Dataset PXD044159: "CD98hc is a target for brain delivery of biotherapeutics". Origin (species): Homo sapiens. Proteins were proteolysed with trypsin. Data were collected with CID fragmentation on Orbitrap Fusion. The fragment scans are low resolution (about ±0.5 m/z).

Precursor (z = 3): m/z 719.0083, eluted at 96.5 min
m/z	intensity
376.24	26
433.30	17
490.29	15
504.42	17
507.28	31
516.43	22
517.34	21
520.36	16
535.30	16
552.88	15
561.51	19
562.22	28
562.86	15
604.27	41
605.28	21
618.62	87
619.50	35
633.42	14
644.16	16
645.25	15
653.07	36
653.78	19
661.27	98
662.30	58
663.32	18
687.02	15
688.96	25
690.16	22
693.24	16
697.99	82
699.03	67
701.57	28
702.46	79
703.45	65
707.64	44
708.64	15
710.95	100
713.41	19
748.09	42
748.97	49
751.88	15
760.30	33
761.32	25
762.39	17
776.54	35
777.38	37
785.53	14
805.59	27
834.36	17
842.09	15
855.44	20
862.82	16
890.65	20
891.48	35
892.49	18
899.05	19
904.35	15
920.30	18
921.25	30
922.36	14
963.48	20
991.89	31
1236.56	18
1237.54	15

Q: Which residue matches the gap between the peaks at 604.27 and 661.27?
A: They sit 57.00 apart, and that matches glycine (G) (residue mass 57.02).

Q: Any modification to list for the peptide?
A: Yes, this peptide has a TMT 6/10/11-plex tag on the N-terminus, carbamidomethylation on C7 and carbamidomethylation on C10.

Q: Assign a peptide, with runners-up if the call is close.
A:
#1 [+229.1629]-NYPSSLC[+57.0215]ALC[+57.0215]VGDEQGR (confidence 99%)

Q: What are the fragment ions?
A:
m/z 490.29: b2-NH3
m/z 507.28: b2
m/z 552.88: y10++ or b8-H2O++
m/z 604.27: y5
m/z 605.28: y5 isotope
m/z 618.62: b9++
m/z 661.27: y6
m/z 748.09: b11++
m/z 760.30: y7
m/z 776.54: b12++ or y14++
m/z 834.36: b13++
m/z 891.48: b6
m/z 892.49: b6 isotope
m/z 920.30: y8

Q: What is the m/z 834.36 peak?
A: The signal at m/z 834.36 is annotated b13++: the first 13 residues (NYPSSLCALCVGD), charge 2+.

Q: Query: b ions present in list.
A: b2, b6, b9, b11 and b13.

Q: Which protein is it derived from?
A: Melanotransferrin (MELTF, P08582), residues 526 to 542.